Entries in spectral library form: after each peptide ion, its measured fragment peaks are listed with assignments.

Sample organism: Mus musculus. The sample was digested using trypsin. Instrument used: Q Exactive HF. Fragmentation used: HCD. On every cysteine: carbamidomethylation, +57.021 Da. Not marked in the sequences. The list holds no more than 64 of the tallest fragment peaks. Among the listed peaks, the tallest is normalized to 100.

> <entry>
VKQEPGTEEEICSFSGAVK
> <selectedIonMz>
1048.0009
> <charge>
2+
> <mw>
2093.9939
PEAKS
120.081,4 [Imm-F] 129.102,73 [y1-H2O+] 130.086,10 [y1-NH3+] 136.076,20 147.112,22 [y1+]
175.119,14 205.096,4 222.123,7 223.210,8 228.170,30 [b2+]
230.112,8 [int. QE-CO] 235.143,7 240.098,4 [int. QE-H2O] 246.180,11 [y2+] 258.107,24 [int. QE]
267.144,8 285.154,12 299.138,10 317.216,4 [y3+] 327.133,7
338.220,4 [b3-H2O+] 339.204,4 [b3-NH3+] 356.228,32 [b3+] 374.240,4 [y4+] 385.169,8 [int. EPGT]
386.202,10 [int. KQE] 396.186,12 397.173,9 414.197,54 457.275,7 [a4+]
461.272,16 [y5+] 467.258,10 [b4-H2O+] 485.271,27 [b4+] 514.211,4 [int. PGTEE] 572.336,8
625.245,4 643.253,10 [int. PGTEEE] 695.367,13 [y7+] 756.336,9 794.829,9
795.330,12 796.861,7 [y15-H2O++] 805.870,29 [y15++] 855.400,25 [y8+] 856.420,6
916.388,4 925.421,4 [b17++] 968.478,13 [y9+] 998.460,13 1029.477,9
1039.492,8 [prec-NH3++] 1097.524,12 [y10+] 1226.567,16 [y11+] 1355.605,10 [y12+] 1365.575,4
1456.636,4 1513.683,9 [y14+] 1550.712,13 1551.696,16 1592.712,8 [y15-H2O+]
1610.731,100 [y15+] 1721.756,9 [b15+] 1739.774,12 [y16+] 1850.819,4 [y17-NH3+]
Probability: 99%

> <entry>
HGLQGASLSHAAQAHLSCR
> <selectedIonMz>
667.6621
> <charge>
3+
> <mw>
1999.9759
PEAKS
129.102,22 136.075,17 147.111,18 155.936,12 167.055,18
175.118,55 [y1+] 195.087,91 [b2+] 223.512,17 223.533,28 249.159,21
290.159,23 [b3-H2O+] 308.169,18 [b3+] 312.362,14 355.069,22 359.025,100
422.181,19 [y3+] 479.235,15 485.746,21 [b10-H2O++] 530.265,21 [b11++] 535.269,17 [y4+]
640.100,14 650.300,26 672.323,28 [y5+] 743.353,19 [y6+] 851.431,24 [b9+]
942.449,65 [y8+] 1013.486,73 [y9+] 1676.390,18
Probability: 99%